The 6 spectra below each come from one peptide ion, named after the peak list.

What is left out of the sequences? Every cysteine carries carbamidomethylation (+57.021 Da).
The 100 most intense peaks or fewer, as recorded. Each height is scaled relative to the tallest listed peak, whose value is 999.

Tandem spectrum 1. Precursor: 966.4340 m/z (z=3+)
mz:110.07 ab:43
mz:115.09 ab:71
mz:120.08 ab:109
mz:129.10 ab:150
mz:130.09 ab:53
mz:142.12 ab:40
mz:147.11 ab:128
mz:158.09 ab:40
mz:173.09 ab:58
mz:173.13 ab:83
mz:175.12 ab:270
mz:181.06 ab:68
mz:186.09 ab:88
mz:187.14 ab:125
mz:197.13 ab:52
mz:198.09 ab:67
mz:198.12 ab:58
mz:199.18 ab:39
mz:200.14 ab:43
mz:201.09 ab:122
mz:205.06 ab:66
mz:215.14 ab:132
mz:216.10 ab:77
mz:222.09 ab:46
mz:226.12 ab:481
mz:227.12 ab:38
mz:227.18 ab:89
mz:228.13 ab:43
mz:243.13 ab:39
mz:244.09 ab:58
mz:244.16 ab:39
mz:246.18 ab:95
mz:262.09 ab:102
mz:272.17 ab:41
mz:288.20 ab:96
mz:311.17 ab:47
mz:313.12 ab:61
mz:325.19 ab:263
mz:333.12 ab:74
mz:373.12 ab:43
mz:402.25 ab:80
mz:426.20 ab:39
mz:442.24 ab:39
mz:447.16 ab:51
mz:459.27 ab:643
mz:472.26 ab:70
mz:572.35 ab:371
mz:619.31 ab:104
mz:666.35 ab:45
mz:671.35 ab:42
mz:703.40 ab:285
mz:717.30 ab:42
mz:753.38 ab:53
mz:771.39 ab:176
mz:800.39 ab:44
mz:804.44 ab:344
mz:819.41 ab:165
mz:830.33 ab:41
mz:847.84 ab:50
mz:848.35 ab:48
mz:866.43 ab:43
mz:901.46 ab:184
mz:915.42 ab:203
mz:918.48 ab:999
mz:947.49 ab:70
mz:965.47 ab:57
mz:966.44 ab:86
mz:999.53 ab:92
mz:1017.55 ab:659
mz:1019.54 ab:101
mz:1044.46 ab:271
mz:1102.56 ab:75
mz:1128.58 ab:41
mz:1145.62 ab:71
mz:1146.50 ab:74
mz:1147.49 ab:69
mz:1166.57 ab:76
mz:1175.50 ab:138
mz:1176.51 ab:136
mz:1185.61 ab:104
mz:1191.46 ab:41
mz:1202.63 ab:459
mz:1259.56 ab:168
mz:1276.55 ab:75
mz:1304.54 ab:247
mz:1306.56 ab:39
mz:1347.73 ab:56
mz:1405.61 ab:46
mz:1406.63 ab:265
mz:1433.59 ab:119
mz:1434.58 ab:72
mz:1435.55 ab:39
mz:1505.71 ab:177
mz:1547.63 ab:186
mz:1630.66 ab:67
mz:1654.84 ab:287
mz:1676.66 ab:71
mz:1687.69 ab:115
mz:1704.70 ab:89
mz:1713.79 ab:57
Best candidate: ITNDAREDEMEENM(+15.99)GQVNTMIGNLR as its M+1 isotope
ID confidence: confident
Runners-up: nothing close
Annotation: 158.09 = y1-NH3 | 175.12 = y1 | 186.09 = internal-GQ | 187.14 = a2 | 197.13 = b2-H2O | 198.09 = internal-TN-H2O | 200.14 = internal-QV-CO | 205.06 = internal-M(+15.99)G | 215.14 = b2 | 216.10 = internal-TN | 228.13 = internal-QV | 244.09 = internal-EN | 262.09 = internal-NM(+15.99) | 288.20 = y2 | 311.17 = b3-H2O | 333.12 = internal-M(+15.99)GQ | 402.25 = y3 | 426.20 = b4-H2O | 442.24 = y4-NH3 | 447.16 = internal-NM(+15.99)GQ | 459.27 = y4 | 572.35 = y5 | 671.35 = b6 | 703.40 = y6 | 717.30 = b12^2 | 800.39 = b7 | 804.44 = y7 | 847.84 = b14^2 | 901.46 = y8-NH3 | 915.42 = b8 | 918.48 = y8 | 999.53 = y9-H2O | 1017.55 = y9 | 1044.46 = b9 | 1128.58 = y10-NH3 | 1145.62 = y10 | 1175.50 = b10 | 1176.51 = b10+i | 1185.61 = y11-NH3 | 1202.63 = y11 | 1276.55 = a11 | 1304.54 = b11 | 1433.59 = b12 | 1434.58 = b12+i | 1547.63 = b13 | 1630.66 = b14-CH4SO | 1676.66 = b14-H2O | 1687.69 = b15-CH4SO

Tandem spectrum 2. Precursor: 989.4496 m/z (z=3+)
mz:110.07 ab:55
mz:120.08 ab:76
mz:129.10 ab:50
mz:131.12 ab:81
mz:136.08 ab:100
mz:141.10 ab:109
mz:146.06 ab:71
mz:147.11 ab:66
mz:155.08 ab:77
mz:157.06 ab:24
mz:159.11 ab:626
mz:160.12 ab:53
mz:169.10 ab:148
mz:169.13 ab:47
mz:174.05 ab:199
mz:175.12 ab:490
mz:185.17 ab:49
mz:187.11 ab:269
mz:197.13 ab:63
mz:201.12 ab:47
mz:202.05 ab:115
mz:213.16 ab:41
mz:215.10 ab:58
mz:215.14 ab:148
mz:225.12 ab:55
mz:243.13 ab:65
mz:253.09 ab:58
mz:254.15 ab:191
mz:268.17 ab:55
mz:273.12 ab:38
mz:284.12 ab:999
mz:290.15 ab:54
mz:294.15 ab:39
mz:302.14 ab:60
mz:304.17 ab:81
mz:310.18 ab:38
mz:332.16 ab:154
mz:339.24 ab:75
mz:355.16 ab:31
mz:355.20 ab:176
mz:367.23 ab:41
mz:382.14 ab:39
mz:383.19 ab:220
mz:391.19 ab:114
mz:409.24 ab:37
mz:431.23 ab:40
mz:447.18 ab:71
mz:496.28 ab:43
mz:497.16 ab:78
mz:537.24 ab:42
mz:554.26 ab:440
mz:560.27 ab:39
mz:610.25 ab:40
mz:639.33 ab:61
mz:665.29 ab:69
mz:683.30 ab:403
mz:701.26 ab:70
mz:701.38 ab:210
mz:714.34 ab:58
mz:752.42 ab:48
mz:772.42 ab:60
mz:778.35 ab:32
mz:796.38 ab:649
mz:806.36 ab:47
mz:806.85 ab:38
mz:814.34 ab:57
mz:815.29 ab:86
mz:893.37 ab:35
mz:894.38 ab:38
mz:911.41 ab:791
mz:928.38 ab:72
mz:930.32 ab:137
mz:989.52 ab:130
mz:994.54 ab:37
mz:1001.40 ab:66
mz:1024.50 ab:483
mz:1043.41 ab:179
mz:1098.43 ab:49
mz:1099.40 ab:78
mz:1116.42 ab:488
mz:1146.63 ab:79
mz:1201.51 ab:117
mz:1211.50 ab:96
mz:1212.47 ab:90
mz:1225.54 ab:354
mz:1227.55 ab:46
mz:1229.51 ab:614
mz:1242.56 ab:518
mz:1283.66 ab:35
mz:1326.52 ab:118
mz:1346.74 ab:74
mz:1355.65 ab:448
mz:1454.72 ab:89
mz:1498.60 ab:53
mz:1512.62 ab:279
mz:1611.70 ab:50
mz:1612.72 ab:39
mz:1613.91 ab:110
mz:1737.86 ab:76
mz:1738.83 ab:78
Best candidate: SVDNGFDEHDIPADVIW(+31.99)LDIEYTDR
ID confidence: probable
Runners-up: nothing close
Annotation: 110.07 = imm. H | 120.08 = imm. F | 136.08 = imm. Y | 159.11 = a2 | 160.12 = a2+i | 169.10 = b2-H2O | 175.12 = y1 | 185.17 = internal-VI-CO | 187.11 = b2 | 213.16 = internal-VI | 215.10 = internal-VD | 215.14 = internal-IE-CO | 225.12 = internal-IE-H2O | 243.13 = internal-IE | 253.09 = internal-HD | 273.12 = y2-NH3 | 284.12 = b3-H2O | 290.15 = y2 | 302.14 = b3 | 304.17 = internal-IW(+31.99)-CO | 332.16 = internal-IW(+31.99) | 383.19 = internal-PADV | 391.19 = y3 | 431.23 = internal-VIW(+31.99) | 447.18 = internal-W(+31.99)LD | 496.28 = internal-PADVI | 497.16 = internal-DEHD | 537.24 = y4-NH3 | 554.26 = y4 | 560.27 = internal-IW(+31.99)LD | 665.29 = y5-H2O | 683.30 = y5 | 714.34 = internal-PADVIW(+31.99) | 796.38 = y6 | 806.36 = b15^2 | 806.85 = b15^2+i | 894.38 = y7-NH3 | 911.41 = y7 | 1001.40 = b9 | 1024.50 = y8 | 1099.40 = b10-NH3 | 1116.42 = b10 | 1201.51 = a11 | 1211.50 = b11-H2O | 1225.54 = y9-NH3 | 1229.51 = b11 | 1242.56 = y9 | 1355.65 = y10 | 1454.72 = y11 | 1512.62 = b14 | 1611.70 = b15 | 1612.72 = b15+i

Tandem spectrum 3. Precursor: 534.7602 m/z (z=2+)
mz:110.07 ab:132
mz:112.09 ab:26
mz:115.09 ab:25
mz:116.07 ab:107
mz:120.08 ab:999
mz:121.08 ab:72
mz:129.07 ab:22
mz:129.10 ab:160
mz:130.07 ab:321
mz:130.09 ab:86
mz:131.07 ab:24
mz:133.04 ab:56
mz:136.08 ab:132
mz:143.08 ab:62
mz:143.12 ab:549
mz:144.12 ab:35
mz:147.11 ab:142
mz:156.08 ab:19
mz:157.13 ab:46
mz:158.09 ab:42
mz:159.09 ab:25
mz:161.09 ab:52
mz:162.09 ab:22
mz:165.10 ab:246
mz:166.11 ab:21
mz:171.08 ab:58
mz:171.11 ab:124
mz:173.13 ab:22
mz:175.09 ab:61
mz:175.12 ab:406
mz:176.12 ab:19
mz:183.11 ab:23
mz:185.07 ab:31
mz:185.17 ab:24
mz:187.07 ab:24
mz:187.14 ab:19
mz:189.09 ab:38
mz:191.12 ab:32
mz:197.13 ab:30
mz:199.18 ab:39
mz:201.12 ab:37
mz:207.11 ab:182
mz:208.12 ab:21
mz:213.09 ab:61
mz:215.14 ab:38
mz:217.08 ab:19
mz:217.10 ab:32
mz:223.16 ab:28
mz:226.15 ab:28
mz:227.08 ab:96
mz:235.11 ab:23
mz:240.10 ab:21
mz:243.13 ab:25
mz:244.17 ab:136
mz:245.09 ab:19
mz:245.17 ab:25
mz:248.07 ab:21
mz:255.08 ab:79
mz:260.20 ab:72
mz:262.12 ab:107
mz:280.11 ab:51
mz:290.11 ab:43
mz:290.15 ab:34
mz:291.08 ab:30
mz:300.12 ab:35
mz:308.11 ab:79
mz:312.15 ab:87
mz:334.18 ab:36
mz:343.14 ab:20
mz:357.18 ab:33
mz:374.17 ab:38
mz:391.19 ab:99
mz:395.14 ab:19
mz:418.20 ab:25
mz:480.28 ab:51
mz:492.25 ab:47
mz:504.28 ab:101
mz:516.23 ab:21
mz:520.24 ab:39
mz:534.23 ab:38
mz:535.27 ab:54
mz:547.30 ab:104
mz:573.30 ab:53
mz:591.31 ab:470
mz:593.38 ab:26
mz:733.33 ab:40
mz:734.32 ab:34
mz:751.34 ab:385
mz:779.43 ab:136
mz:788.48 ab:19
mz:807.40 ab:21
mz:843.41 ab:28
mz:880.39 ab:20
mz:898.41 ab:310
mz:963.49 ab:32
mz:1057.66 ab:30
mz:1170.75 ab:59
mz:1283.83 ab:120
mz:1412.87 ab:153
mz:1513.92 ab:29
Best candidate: GIFCSLTDR
ID confidence: confident
Runners-up: nothing close
Annotation: 112.09 = imm. R-NH3 | 120.08 = imm. F | 121.08 = imm. F+i | 133.04 = imm. C(cam) | 143.12 = a2 | 144.12 = a2+i | 158.09 = y1-NH3 | 171.11 = b2 | 173.13 = internal-SL-CO | 175.12 = y1 | 176.12 = y1+i | 183.11 = internal-SL-H2O | 187.14 = internal-LT-CO | 189.09 = internal-TD-CO | 197.13 = internal-LT-H2O | 201.12 = internal-SL | 215.14 = internal-LT | 217.08 = internal-TD | 248.07 = internal-CS | 280.11 = internal-FC-CO | 290.15 = y2 | 308.11 = internal-FC | 374.17 = y3-NH3 | 391.19 = y3 | 395.14 = internal-FCS | 504.28 = y4 | 573.30 = y5-H2O | 591.31 = y5 | 733.33 = y6-H2O | 734.32 = y6-NH3 | 751.34 = y6 | 880.39 = y7-H2O | 898.41 = y7

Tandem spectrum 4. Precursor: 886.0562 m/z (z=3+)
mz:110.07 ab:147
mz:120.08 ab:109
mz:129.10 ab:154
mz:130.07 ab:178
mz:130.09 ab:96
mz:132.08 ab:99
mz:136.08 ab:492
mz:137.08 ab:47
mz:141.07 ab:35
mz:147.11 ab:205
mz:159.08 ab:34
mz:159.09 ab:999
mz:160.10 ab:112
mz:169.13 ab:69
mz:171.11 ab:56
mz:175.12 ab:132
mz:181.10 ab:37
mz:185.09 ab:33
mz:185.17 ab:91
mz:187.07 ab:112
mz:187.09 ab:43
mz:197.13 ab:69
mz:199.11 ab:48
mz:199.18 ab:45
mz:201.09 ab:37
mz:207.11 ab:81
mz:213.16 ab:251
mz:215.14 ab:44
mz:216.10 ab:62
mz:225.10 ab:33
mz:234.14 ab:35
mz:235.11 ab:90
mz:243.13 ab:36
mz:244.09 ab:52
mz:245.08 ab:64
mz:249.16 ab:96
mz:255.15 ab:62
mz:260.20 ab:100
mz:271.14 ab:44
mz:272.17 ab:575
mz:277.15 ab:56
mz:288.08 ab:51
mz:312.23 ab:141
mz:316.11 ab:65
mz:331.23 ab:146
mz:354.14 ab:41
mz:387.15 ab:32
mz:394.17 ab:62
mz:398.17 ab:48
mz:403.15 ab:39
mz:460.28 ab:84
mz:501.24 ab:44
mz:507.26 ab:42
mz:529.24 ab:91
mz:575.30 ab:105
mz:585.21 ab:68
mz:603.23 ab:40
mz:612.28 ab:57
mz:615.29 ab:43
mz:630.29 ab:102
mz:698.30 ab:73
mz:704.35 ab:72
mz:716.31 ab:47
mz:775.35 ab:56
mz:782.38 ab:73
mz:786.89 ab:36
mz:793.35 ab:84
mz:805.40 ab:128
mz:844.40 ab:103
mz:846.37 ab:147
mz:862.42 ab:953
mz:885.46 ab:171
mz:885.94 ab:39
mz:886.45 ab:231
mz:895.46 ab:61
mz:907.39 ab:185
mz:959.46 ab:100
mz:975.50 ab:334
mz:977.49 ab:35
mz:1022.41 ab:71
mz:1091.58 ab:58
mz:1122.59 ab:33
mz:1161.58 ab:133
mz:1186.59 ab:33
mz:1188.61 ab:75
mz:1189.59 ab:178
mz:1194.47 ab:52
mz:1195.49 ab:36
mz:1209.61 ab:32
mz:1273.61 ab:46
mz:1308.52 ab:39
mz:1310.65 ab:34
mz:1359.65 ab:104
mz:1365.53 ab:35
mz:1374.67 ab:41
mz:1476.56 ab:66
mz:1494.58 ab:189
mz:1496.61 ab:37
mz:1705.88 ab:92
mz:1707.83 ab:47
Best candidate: YLDHTYNN(+0.98)GDGGGEWLGTEDEALK as its M+1 isotope
ID confidence: probable
Runners-up: nothing close
Annotation: 110.07 = imm. H | 129.10 = y1-H2O | 130.09 = y1-NH3 | 136.08 = imm. Y | 137.08 = imm. Y+i | 141.07 = internal-GT-H2O | 147.11 = y1 | 159.08 = internal-GT | 159.09 = imm. W | 160.10 = imm. W+i | 171.11 = internal-LG | 187.07 = internal-GE | 201.09 = internal-EA | 244.09 = internal-GGE | 245.08 = internal-ED | 249.16 = a2 | 260.20 = y2 | 277.15 = b2 | 288.08 = internal-N(+0.98)GD | 316.11 = internal-DEA | 331.23 = y3 | 354.14 = internal-DHT | 403.15 = internal-GTED | 460.28 = y4 | 529.24 = b4 | 575.30 = y5 | 612.28 = b5-H2O | 630.29 = b5 | 704.35 = y6 | 793.35 = b6 | 805.40 = y7 | 844.40 = y8-H2O | 862.42 = y8 | 907.39 = b7 | 975.50 = y9 | 1161.58 = y10 | 1194.47 = b10 | 1308.52 = b12 | 1365.53 = b13 | 1476.56 = b14-H2O | 1494.58 = b14

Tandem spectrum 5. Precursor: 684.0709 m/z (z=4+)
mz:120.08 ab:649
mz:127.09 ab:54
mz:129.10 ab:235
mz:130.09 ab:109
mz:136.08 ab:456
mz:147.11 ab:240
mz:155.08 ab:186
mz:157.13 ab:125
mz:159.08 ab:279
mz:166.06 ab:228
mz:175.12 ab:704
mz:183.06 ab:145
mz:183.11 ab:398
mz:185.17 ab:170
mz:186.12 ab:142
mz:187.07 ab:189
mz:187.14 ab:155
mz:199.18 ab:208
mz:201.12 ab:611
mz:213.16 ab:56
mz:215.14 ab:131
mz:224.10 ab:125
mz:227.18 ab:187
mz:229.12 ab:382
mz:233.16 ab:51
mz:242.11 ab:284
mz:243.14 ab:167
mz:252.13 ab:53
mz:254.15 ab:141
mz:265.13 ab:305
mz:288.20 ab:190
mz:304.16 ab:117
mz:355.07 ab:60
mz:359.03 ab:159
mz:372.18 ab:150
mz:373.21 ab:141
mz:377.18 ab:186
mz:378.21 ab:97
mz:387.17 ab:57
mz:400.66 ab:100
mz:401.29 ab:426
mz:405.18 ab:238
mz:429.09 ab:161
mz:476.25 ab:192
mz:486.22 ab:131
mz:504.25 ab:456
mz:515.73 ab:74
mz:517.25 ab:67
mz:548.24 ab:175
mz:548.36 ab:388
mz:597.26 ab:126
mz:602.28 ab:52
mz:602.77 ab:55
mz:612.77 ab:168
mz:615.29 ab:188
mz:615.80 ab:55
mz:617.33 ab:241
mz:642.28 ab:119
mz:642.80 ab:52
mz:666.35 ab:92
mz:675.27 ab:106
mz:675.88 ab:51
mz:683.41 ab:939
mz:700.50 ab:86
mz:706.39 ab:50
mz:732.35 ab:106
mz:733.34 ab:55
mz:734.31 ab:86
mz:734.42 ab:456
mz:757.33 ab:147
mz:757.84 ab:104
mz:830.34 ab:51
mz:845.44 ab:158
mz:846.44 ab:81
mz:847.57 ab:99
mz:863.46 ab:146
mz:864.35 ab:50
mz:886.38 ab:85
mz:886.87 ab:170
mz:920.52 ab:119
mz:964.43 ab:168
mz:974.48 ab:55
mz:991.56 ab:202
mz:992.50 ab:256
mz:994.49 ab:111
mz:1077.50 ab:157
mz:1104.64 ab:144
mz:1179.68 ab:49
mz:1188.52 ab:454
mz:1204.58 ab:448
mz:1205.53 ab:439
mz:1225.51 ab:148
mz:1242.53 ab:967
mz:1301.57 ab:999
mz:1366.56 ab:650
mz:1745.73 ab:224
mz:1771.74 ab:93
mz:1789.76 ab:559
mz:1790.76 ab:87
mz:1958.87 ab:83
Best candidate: LDPGSYVIVPSTFDPDEEGEFLLR with a calcium ion in place of two protons (+37.947 Da); the site is not settled
ID confidence: probable
Runners-up: nothing close
Annotation: 120.08 = imm. F | 127.09 = internal-PG-CO | 136.08 = imm. Y | 155.08 = internal-PG | 159.08 = internal-EG-CO | 175.12 = y1 | 185.17 = internal-VI-CO | 187.07 = internal-EG | 199.18 = internal-LL-CO | 201.12 = a2 | 213.16 = internal-VI | 224.10 = internal-PGS-H2O | 227.18 = internal-LL | 229.12 = b2 | 242.11 = internal-PGS | 288.20 = y2 | 401.29 = y3 | 405.18 = internal-PGSY | 504.25 = internal-PGSYV | 548.24 = internal-PSTFD | 548.36 = y4 | 612.77 = y10-H2O^2 | 617.33 = internal-PGSYVI | 732.35 = b7 | 734.42 = y6 | 845.44 = b8 | 846.44 = y7-NH3 | 863.46 = y7 | 886.38 = y15-H2O^2 | 886.87 = y15-NH3^2 | 974.48 = y8-H2O | 992.50 = y8 | 1225.51 = y10-NH3 | 1242.53 = y10 | 1771.74 = y15-H2O | 1789.76 = y15 | 1790.76 = y15+i

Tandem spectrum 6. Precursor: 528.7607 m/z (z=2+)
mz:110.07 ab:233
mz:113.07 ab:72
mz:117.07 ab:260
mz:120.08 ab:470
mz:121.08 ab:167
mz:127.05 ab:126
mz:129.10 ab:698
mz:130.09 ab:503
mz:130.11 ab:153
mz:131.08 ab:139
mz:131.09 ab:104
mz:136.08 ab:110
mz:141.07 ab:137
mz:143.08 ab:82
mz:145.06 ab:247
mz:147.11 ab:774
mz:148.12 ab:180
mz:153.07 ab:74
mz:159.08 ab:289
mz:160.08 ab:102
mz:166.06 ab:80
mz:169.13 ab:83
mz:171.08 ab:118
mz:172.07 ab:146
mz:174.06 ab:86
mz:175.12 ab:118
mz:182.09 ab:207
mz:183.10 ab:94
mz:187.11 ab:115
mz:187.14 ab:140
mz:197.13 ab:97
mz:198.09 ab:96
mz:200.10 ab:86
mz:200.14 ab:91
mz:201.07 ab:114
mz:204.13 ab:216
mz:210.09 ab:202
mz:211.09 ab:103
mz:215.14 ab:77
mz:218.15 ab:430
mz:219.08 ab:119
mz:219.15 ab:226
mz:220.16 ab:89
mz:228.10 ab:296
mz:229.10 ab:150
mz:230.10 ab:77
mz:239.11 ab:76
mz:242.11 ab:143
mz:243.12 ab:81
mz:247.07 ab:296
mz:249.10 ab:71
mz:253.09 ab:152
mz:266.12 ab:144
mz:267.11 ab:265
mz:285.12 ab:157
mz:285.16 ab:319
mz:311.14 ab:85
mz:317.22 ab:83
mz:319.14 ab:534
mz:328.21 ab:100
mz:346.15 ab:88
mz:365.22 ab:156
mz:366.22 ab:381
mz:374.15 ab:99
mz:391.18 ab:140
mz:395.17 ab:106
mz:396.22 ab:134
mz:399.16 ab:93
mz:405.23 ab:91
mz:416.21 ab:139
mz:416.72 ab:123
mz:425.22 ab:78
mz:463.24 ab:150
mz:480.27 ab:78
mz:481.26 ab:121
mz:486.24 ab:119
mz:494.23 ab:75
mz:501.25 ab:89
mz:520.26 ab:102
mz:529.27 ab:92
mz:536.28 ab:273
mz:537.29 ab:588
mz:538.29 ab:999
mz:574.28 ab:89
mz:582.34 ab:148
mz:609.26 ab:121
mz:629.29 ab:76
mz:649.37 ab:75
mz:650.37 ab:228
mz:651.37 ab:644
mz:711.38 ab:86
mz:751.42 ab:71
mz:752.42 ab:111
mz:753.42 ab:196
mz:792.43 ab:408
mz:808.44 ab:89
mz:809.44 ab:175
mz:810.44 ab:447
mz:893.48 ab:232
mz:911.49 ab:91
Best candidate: MDVEHQIGK
ID confidence: confident
Runners-up: nothing close
Annotation: 110.07 = imm. H | 129.10 = y1-H2O | 130.09 = y1-NH3 | 130.11 = y1-H2O+i | 131.09 = y1-NH3+i | 147.11 = y1 | 148.12 = y1+i | 187.11 = y2-NH3 | 204.13 = y2 | 219.08 = a2 | 247.07 = b2 | 317.22 = y3 | 395.17 = internal-EHQ | 463.24 = y8^2 | 494.23 = internal-VEHQ | 582.34 = y5 | 711.38 = y6 | 792.43 = y7-H2O | 810.44 = y7

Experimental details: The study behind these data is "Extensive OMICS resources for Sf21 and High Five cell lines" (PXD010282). Species in the dataset: Spodoptera frugiperda and Trichoplusia ni. enzyme=trypsin. Fragment peaks have been charge-reduced to 1+ wherever their charge could be determined.